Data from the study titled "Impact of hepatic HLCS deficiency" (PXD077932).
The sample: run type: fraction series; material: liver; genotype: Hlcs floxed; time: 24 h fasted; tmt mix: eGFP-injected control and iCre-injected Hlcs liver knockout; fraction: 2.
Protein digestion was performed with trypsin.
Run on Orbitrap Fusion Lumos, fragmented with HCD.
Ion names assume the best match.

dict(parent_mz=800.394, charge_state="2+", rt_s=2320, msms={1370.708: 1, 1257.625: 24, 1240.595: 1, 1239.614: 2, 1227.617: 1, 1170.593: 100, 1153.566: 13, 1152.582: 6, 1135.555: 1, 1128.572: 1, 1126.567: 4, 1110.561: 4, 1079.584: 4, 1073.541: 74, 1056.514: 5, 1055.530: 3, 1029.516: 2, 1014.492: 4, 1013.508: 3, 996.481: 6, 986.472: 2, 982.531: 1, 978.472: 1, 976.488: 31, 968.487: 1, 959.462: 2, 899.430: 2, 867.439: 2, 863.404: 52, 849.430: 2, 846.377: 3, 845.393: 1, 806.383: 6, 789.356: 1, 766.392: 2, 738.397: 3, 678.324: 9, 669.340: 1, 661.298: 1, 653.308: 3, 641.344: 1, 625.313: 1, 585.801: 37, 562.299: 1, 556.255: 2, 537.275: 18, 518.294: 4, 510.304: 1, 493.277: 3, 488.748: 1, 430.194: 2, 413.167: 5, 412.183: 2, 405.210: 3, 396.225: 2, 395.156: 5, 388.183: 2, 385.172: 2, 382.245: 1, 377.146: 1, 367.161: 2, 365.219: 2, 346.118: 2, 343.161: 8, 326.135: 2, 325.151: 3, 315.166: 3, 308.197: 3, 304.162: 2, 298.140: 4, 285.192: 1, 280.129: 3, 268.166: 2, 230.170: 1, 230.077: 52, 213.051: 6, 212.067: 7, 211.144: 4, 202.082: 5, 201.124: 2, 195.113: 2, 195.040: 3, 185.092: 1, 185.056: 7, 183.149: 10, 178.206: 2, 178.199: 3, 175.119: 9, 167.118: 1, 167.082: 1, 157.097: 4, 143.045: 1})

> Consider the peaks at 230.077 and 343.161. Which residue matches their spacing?
gap=113.084; residue=leucine or isoleucine (L/I); residue mass=113.084

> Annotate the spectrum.
175.12 = y1 | 304.16 = y2 | 405.21 = y3 | 518.29 = y4 | 678.32 = y5 | 806.38 = y6 | 863.40 = y7 | 976.49 = y8 | 488.75 = y8++ | 1073.54 = y9 | 537.28 = y9++ | 1170.59 = y10 | 585.80 = y10++ | 1257.63 = y11 | 1370.71 = y12 | 230.08 = b2 | 343.16 = b3 | 430.19 = b4 | 388.18 = y3-NH3 | 661.30 = y5-NH3 | 789.36 = y6-NH3 | 845.39 = y7-H2O | 846.38 = y7-NH3 | 959.46 = y8-NH3 | 1055.53 = y9-H2O | 1056.51 = y9-NH3 | 1152.58 = y10-H2O | 1153.57 = y10-NH3 | 1239.61 = y11-H2O | 1240.60 = y11-NH3 | 212.07 = b2-H2O | 213.05 = b2-NH3 | 325.15 = b3-H2O | 326.14 = b3-NH3 | 412.18 = b4-H2O | 413.17 = b4-NH3 | 202.08 = a2 | 315.17 = a3 | 157.10 = int. SP-CO | 167.08 = int. SP-H2O | 167.12 = int. PP-CO | 183.15 = int. PL-CO | 185.09 = int. SP | 195.11 = int. PP | 201.12 = int. LS | 211.14 = int. PL | 268.17 = int. PLG | 308.20 = int. PPL | 346.12 = int. GQC[Carbamidomethyl] | 365.22 = int. PPLG | 396.23 = int. PLGQ | 493.28 = int. PPLGQ | 556.26 = int. PLGQC[Carbamidomethyl] | 653.31 = int. PPLGQC[Carbamidomethyl] | 669.34 = int. PLGQC[Carbamidomethyl]L

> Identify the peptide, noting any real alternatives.
DNLSPPLGQC[Carbamidomethyl]LTER (confidence 0.99)